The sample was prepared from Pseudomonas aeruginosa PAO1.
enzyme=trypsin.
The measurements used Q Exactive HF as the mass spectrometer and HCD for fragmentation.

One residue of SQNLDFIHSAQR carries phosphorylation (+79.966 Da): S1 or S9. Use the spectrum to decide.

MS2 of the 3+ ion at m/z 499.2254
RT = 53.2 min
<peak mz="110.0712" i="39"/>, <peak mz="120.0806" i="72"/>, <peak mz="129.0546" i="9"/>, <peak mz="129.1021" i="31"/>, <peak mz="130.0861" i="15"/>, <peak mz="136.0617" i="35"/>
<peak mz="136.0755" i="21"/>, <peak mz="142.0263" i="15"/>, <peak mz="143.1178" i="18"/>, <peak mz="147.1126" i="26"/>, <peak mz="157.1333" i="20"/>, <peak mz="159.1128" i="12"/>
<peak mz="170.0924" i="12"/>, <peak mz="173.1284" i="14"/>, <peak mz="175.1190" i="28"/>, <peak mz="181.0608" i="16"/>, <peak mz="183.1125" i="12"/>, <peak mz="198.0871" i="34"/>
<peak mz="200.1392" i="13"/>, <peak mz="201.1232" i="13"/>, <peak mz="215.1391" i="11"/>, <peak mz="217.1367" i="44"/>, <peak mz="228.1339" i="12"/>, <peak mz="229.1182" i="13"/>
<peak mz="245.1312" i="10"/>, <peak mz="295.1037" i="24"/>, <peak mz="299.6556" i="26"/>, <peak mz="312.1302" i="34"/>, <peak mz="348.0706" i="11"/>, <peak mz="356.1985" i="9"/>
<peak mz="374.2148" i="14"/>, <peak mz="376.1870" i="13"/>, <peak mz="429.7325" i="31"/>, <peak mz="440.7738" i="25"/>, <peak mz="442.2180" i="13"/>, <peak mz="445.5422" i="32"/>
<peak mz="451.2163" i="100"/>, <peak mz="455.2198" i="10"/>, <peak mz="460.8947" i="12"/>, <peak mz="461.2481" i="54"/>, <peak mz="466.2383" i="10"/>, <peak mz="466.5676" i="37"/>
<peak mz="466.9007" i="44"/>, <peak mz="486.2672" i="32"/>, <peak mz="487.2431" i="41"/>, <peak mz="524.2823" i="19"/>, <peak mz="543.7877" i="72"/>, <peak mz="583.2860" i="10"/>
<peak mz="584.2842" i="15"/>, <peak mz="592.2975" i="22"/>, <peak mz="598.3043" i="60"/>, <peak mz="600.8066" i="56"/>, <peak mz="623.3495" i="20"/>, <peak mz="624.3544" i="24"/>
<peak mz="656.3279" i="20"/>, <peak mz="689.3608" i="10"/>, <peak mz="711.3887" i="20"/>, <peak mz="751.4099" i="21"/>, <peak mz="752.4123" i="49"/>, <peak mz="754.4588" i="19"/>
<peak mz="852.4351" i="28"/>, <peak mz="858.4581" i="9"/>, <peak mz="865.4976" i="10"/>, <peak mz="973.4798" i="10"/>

The ion evidence from y9^2 at 543.7877, y5 at 598.3043 and y10^2 at 600.8066 matches a modified S1 and not a modification on S9. S1 is the site: S[+79.9663]QNLDFIHSAQR.

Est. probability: 0.99
Fragment annotation:
H immonium: 110.0712
F immonium: 120.0806
y1: 175.1190
b2-98: 198.0871
internal NL-28: 200.1392
internal LD-28: 201.1232
internal NL: 228.1339
internal LD: 229.1182
y5^2: 299.6556
b3-98: 312.1302
y6^2: 356.1985
y3: 374.2148
internal LDF: 376.1870
y7^2: 429.7325
y4: 461.2481
precursor-98^3: 466.5676
precursor-98^3 M+1: 466.9007
y8^2: 487.2431
y9^2: 543.7877
y10-17^2: 592.2975
y5: 598.3043
y10^2: 600.8066
y11-17^2: 656.3279
y6: 711.3887
y7: 858.4581
y8: 973.4798